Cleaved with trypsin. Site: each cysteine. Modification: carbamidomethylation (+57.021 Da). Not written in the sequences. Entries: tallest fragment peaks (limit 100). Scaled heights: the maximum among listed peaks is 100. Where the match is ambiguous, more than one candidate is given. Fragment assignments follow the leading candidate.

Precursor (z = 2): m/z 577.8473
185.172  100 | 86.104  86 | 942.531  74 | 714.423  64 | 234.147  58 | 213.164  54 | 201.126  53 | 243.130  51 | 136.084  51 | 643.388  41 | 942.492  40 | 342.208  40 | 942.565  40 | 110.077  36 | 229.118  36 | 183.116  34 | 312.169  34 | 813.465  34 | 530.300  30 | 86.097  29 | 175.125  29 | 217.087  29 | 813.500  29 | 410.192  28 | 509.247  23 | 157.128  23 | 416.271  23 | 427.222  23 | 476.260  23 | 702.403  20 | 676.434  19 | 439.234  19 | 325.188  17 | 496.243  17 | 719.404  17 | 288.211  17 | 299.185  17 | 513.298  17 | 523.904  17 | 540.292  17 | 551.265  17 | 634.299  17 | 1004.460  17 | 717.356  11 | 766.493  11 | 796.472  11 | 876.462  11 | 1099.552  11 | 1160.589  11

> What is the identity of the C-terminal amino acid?
R, arginine.

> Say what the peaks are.
y1 175.13
y2 288.21
y3 416.27
y4 530.30
y5 643.39
y6 714.42
y7 813.50
y8 942.53
b2 213.16
b3 342.21
y4-NH3 513.30
y7-NH3 796.47
a2 185.17
immonium L/I 86.10

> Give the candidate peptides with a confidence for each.
VIEVAINQIR
ID confidence: 99%

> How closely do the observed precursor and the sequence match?
The error is -1.6 ppm, given a calculated m/z of 577.8482.

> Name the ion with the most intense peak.
It is a2 at m/z 185.172: the first 2 residues (VI), charge 1+, minus CO.

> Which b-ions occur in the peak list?
b2 and b3.